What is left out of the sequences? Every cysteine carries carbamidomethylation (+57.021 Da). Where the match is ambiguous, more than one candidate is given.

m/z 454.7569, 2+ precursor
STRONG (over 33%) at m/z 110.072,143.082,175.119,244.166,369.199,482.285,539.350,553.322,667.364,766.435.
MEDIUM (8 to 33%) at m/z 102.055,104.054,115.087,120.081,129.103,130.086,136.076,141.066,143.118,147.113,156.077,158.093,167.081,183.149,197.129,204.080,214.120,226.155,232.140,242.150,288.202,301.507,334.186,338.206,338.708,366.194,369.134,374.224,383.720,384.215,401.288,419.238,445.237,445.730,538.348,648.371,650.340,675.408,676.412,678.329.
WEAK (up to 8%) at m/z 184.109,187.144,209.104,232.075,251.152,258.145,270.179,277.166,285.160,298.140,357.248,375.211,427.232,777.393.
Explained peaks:
ion	m/z
y1	175.119
y2	232.140
y3	369.199
y4	482.285
y5	553.322
y5 2+	277.166
y6	667.364
y6 2+	334.186
y7	766.435
y7 2+	383.720
y8 2+	419.238
b2	143.082
b3	242.150
b5	427.232
y1-NH3	158.093
y6-NH3	650.340
y7-NH3 2+	375.211
a2	115.087
int. VN	214.120
int. LH	251.152
immonium H	110.072
Matches:
* AAVNALHGR, 99%
Calculated monoisotopic mass: 907.4988 Da | Error: +0.5 ppm | Explained intensity: 48% | Bond coverage: 8 of 8 | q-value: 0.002 | Measured neutral mass: 907.499 Da

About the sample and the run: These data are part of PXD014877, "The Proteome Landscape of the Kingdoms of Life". Sample details: organism: Gallus gallus; fraction: high-pH fraction 7. enzyme=trypsin. Fragmentation by HCD; spectra measured on Q Exactive.